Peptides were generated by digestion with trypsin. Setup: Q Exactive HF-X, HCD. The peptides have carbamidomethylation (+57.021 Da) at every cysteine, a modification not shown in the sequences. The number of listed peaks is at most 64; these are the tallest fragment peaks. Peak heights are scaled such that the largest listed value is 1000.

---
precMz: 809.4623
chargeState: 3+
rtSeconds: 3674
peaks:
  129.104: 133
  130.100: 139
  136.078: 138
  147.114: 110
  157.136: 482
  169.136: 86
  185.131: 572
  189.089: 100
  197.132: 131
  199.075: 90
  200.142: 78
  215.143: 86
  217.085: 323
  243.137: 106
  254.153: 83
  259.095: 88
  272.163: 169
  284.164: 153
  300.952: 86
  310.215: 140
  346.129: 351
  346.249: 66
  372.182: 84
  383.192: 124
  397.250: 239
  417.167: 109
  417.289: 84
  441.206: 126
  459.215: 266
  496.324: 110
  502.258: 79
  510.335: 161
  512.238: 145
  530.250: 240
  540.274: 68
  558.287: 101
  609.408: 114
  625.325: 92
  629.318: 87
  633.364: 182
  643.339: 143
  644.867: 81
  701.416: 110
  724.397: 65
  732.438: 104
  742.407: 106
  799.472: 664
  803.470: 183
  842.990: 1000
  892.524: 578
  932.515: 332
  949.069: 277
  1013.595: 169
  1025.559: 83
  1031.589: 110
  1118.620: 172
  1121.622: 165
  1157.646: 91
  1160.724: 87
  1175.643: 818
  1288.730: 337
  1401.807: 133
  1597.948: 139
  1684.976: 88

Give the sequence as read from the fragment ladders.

Converting the precursor at m/z 809.4623 (3+) to neutral mass gives 2425.365 Da.

Stepping through the y ions from the C-terminus, beginning from water plus a proton (19.018):
y1 147.114: +128.096 = K
y3 346.249: +199.135 = a gap consistent with A + K
y4 417.289: +71.040 = A
y6 633.364: +216.075 = a gap consistent with D + T, or E + S
y7 732.438: +99.074 = V
y8 803.470: +71.032 = A
y9 932.515: +129.045 = E
y10 1031.589: +99.074 = V
y11 1118.620: +87.031 = S
y12 1175.643: +57.023 = G
y13 1288.730: +113.087 = L/I
y14 1401.807: +113.077 = L/I
y16 1597.948: +196.141 = a gap consistent with P + V
y17 1684.976: +87.028 = S
MH+ - last y ion: 741.40 = residues left unassigned

Take a proton (1.007) as the start and read the b series from the N-terminus:
b2 185.131: +184.124 = a gap consistent with A + L/I
b3 272.163: +87.032 = S
b5 530.250: +258.087 = possibly E + E
b6 643.339: +113.089 = L/I
b7 742.407: +99.068 = V
b 1025.559: +283.152 = a gap consistent with P + W

What the steps support is {184.124}S{258.087}LVS{196.141}LLGSVEAV{216.075}A{199.135}K; they leave the rest open. L = Leu or Ile.

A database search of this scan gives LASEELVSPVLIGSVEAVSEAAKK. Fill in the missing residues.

- LA: calculated 184.121, observed 184.124
- EE: calculated 258.085, observed 258.087
- PV: calculated 196.121, observed 196.141
- SE: calculated 216.075, observed 216.075
- AK: calculated 199.132, observed 199.135
Its calculated mass is 2425.332 Da, and the precursor gives 2425.365.

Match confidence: secure, 99%
Interpreted peaks:
m/z 129.104: y1-H2O
m/z 147.114: y1
m/z 157.136: a2
m/z 169.136: internal PV-CO
m/z 185.131: b2
m/z 189.089: internal SE-CO
m/z 197.132: internal PV
m/z 199.075: internal SE-H2O
m/z 200.142: internal AK
m/z 215.143: internal EL-CO
m/z 217.085: internal SE
m/z 243.137: internal EL
m/z 254.153: b3-H2O
m/z 259.095: internal EE
m/z 272.163: b3
m/z 284.164: internal VSP
m/z 310.215: internal PVL
m/z 346.129: internal SEE
m/z 346.249: y3
m/z 372.182: internal EEL
m/z 383.192: b4-H2O
m/z 397.250: internal LVSP
m/z 417.167: internal ASEE
m/z 417.289: y4
m/z 459.215: internal SEEL
m/z 502.258: a5
m/z 512.238: b5-H2O
m/z 530.250: b5
m/z 625.325: b6-H2O
m/z 633.364: y6
m/z 643.339: b6
m/z 644.867: y13 2+
m/z 701.416: y14 2+
m/z 724.397: b7-H2O
m/z 732.438: y7
m/z 742.407: b7
m/z 799.472: y16 2+
m/z 803.470: y8
m/z 842.990: y17 2+
m/z 892.524: y18 2+
m/z 932.515: y9
m/z 949.069: y19 2+
m/z 1013.595: y20 2+
m/z 1025.559: b10
m/z 1031.589: y10
m/z 1118.620: y11
m/z 1121.622: y22 2+
m/z 1157.646: y12-H2O
m/z 1175.643: y12
m/z 1288.730: y13
m/z 1401.807: y14
m/z 1597.948: y16
m/z 1684.976: y17